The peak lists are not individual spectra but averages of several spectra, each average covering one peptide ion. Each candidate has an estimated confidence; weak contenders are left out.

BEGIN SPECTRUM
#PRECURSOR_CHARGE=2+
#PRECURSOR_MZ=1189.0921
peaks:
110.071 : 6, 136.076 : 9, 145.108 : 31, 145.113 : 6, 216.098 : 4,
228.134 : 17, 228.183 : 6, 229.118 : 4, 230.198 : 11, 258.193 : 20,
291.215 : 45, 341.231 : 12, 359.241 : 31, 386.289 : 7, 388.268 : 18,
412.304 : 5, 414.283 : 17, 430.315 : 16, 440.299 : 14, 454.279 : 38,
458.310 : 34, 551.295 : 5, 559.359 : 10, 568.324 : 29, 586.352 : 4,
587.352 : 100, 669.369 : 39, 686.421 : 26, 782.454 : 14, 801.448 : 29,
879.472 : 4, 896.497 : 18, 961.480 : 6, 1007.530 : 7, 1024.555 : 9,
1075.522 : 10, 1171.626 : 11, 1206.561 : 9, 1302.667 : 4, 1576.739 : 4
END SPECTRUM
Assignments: 291.215 y1 +K[+144.1021]; 454.279 y2 +Y; 568.324 y3 +N; 669.369 y4 +T; 782.454 y5 +L; 896.497 y6 +N; 1024.555 y7 +Q; 1171.626 y8 +F; 1302.667 y9 +M; 1576.739 y11 +C[+57.0215]N; 258.193 b1 +[+144.1021]-L; 359.241 b2 +T; 458.310 b3 +V; 587.352 b4 +E; 686.421 b5 +V; 801.448 b6 +D; 961.480 b7 +C[+57.0215]; 1075.522 b8 +N; 1206.561 b9 +M; 551.295 y3-17; 879.472 y6-17; 1007.530 y7-17; 341.231 b2-18; 440.299 b3-18; 230.198 a1; 430.315 a3; 559.359 a4; 216.098 internal TN; 228.134 internal NL; 229.118 internal VE; 136.076 imm. Y; 145.108 intact tag
Suggested sequence: [+144.1021]-LTVEVDC[+57.0215]NMFQNLTNYK[+144.1021] (very high, 99%)
PTMs: an iTRAQ 4-plex tag on the N-terminus, carbamidomethylation on C7 and an iTRAQ 4-plex tag on K17; Calculated mass: 2376.1697 Da; Explained intensity: 90%; Bonds covered: 16 of 16

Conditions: Sample organism: Plasmodium falciparum. The peptide ions were fragmented by HCD.